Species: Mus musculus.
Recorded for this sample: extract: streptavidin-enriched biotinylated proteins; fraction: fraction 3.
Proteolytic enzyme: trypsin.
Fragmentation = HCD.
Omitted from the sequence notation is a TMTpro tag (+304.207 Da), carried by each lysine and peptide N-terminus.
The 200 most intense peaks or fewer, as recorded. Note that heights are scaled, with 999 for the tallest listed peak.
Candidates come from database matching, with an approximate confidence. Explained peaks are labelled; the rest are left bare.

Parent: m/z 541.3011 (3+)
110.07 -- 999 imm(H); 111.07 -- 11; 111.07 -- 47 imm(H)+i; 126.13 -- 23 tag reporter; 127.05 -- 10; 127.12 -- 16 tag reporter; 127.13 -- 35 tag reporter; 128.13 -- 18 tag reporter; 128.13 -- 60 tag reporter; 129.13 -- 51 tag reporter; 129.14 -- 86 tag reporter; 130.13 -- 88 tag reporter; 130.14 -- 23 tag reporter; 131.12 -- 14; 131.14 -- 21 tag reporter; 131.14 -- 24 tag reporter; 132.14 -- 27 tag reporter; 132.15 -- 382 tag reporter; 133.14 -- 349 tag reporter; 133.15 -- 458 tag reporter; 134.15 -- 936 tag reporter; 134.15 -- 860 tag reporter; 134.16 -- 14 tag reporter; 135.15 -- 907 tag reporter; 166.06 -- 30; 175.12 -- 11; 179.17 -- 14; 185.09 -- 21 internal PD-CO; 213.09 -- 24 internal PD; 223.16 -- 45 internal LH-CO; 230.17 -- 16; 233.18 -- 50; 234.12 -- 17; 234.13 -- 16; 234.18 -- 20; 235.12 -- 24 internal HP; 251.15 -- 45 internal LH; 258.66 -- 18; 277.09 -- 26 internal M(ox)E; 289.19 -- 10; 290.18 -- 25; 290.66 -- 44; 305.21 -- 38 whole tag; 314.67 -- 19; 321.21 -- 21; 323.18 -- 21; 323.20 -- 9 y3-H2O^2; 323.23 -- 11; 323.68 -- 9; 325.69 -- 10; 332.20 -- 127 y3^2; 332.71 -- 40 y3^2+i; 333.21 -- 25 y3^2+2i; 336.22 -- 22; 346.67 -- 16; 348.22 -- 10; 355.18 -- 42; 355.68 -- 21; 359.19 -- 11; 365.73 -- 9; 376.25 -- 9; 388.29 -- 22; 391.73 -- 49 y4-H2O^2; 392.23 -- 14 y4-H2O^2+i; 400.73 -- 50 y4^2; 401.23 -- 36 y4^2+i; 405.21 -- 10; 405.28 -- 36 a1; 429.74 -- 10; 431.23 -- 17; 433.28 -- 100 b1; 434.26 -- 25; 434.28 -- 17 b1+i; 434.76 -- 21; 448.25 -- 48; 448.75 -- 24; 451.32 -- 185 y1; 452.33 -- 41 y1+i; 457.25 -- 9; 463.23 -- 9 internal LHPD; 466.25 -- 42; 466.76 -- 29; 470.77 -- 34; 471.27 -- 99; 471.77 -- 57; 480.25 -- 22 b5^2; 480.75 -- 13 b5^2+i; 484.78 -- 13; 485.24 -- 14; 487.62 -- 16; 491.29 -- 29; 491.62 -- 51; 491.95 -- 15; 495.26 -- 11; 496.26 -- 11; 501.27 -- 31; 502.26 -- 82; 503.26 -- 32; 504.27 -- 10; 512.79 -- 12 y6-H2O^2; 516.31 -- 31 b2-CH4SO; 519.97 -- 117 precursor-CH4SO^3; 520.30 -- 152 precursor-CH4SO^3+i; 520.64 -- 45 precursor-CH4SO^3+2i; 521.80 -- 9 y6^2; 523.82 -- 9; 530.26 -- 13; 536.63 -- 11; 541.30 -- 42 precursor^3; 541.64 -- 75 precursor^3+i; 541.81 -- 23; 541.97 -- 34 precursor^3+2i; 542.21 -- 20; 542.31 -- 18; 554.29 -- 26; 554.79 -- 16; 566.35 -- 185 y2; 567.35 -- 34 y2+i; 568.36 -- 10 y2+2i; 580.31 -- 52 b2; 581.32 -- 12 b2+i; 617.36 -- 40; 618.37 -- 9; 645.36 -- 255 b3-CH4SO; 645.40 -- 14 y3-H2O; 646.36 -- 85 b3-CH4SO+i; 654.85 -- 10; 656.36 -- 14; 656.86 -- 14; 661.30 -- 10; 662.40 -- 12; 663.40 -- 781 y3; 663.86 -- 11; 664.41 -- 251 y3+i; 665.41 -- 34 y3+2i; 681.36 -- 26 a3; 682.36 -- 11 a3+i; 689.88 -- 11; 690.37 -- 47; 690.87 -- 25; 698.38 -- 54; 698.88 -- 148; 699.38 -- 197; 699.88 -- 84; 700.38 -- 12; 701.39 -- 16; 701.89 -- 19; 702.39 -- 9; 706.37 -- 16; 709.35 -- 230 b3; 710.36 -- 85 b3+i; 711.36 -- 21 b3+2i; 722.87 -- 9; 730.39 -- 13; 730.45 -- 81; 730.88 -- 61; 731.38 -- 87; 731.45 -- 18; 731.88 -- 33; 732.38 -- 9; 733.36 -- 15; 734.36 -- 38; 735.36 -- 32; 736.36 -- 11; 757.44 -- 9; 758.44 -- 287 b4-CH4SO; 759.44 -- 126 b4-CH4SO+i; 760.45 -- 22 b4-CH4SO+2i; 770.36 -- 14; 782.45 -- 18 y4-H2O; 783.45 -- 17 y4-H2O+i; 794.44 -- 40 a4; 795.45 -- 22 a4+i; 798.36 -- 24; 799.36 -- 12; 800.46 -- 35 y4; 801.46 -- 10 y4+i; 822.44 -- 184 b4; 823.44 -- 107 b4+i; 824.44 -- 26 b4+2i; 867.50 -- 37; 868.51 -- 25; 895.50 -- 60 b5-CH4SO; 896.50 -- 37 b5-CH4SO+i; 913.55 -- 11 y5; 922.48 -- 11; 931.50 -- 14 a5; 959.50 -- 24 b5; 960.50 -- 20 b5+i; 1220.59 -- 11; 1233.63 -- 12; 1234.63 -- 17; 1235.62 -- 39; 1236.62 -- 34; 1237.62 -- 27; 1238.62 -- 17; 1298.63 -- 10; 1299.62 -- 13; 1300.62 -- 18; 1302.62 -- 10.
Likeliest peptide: QM(ox)ELHPDK
Posterior probability: 99%
Mods: oxidation on M2 | Elemental formula: C58[13C]14H118N14[15N]4O21S | Monoisotopic mass: 1620.8791 Da | Error: +1.5 ppm | Backbone bonds with an ion: 7 of 7 | Protein: Unconventional myosin-VI (Myo6, Q64331) | Taxon: Mus musculus | Observed mass: 1620.881 Da | Residues the ladder does not order: none